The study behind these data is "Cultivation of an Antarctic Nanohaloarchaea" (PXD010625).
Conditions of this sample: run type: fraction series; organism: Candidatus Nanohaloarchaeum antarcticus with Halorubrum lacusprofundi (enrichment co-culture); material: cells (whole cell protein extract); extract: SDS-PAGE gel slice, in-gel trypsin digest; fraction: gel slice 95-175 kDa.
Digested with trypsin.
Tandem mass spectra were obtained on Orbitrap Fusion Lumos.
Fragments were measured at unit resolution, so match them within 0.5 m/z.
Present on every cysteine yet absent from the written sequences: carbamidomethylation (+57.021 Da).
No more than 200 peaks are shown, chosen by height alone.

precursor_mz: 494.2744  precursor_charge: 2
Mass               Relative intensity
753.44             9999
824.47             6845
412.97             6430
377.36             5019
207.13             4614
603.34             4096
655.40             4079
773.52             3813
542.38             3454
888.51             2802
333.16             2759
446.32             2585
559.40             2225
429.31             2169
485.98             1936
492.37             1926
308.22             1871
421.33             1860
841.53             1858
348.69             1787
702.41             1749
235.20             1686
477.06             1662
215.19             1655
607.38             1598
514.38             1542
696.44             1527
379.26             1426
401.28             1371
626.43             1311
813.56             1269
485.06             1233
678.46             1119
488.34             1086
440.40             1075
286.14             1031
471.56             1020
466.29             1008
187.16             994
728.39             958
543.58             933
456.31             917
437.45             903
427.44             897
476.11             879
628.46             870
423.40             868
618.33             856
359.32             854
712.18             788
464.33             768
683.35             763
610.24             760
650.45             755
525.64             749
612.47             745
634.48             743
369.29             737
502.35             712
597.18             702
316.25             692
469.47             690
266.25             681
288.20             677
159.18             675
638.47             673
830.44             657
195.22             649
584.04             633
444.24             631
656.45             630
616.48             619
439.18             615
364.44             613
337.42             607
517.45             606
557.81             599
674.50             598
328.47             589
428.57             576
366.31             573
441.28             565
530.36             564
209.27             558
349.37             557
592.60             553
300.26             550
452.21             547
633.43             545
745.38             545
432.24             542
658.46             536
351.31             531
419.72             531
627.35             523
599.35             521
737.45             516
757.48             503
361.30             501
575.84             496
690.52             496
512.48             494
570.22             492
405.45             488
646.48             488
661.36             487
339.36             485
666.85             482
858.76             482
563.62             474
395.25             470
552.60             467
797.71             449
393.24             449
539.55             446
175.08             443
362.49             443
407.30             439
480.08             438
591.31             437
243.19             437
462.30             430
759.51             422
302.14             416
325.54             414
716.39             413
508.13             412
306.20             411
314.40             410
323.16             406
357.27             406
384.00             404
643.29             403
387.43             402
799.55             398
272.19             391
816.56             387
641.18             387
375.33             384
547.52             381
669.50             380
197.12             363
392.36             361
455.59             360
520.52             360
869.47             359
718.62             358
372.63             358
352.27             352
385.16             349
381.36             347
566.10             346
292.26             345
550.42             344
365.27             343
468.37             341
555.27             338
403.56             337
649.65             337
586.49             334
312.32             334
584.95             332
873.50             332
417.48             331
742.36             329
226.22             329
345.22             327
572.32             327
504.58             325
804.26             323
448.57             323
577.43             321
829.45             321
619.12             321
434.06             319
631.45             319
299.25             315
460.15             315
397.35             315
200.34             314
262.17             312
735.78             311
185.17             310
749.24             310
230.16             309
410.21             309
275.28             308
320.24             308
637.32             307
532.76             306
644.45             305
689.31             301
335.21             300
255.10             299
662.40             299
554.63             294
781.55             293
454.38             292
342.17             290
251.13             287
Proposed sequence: YAGHIIWK
Conf.: confident
Other contenders: none found
Molecular formula: C49H70N12O10 | Calculated mass: 986.5338 Da | Share of listed intensity explained: 33% | Order taken from the database: none
Peaks accounted for: 159.18 -> Imm-W | 207.13 -> a2 | 235.20 -> b2 | 333.16 -> y2 | 377.36 -> y6²⁺ | 412.97 -> y7²⁺ | 429.31 -> b4 or y3-NH3 | 446.32 -> y3 | 542.38 -> b5 | 543.58 -> b5 iso1 | 559.40 -> y4 | 655.40 -> b6 | 656.45 -> b6 iso1 | 696.44 -> y5 | 753.44 -> y6 | 824.47 -> y7 | 841.53 -> b7